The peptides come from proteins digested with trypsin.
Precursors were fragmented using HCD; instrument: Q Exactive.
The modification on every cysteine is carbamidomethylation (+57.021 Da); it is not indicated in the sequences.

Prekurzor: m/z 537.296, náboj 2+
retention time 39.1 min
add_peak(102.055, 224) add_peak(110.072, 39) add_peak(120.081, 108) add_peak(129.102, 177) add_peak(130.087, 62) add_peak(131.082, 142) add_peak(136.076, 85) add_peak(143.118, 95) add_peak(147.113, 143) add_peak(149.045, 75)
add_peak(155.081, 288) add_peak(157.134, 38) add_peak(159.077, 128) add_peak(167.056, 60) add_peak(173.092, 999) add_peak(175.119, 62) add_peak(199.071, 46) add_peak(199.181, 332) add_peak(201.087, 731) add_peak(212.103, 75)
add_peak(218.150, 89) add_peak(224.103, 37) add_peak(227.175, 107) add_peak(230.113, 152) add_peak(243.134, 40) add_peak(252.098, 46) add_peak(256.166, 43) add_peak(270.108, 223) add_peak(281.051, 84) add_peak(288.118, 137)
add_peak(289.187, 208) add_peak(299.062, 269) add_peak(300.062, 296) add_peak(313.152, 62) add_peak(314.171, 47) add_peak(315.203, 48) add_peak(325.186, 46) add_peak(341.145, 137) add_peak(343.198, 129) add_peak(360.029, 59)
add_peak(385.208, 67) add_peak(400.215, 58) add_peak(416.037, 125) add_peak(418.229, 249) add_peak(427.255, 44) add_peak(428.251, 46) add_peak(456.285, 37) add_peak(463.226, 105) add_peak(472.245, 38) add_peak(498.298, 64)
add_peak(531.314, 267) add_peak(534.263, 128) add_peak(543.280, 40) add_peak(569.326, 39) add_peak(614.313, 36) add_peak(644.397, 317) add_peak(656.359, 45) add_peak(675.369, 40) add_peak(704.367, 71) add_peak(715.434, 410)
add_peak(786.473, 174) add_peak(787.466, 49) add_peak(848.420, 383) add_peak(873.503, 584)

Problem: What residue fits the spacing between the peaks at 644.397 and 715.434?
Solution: For a gap of 71.037, the match is alanine (A), with residue mass 71.037.

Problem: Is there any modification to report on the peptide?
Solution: None to report.

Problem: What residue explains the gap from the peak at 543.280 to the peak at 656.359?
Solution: The spacing of 113.079 matches leucine or isoleucine (L/I), whose residue mass is 113.084.

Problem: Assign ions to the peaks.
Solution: 147.11 -> y1; 218.15 -> y2; 289.19 -> y3; 418.23 -> y4; 531.31 -> y5; 644.40 -> y6; 715.43 -> y7; 786.47 -> y8; 873.50 -> y9; 201.09 -> b2; 288.12 -> b3; 543.28 -> b6; 656.36 -> b7; 129.10 -> y1-H2O; 130.09 -> y1-NH3; 400.22 -> y4-H2O; 428.25 -> y9-H2O++; 270.11 -> b3-H2O; 341.15 -> b4-H2O; 173.09 -> a2; 131.08 -> internal SA-CO; 159.08 -> internal SA; 199.18 -> internal LI-CO; 212.10 -> internal SAA-H2O; 227.18 -> internal LI; 230.11 -> internal SAA; 243.13 -> internal IE; 256.17 -> internal AAL; 314.17 -> internal IEA; 343.20 -> internal SAAL; 385.21 -> internal IEAA; 427.26 -> internal ALIE; 102.06 -> Imm-E

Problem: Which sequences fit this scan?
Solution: AESAALIEAAK, confident, 99%

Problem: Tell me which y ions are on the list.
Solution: y1, y2, y3, y4, y5, y6, y7, y8 and y9.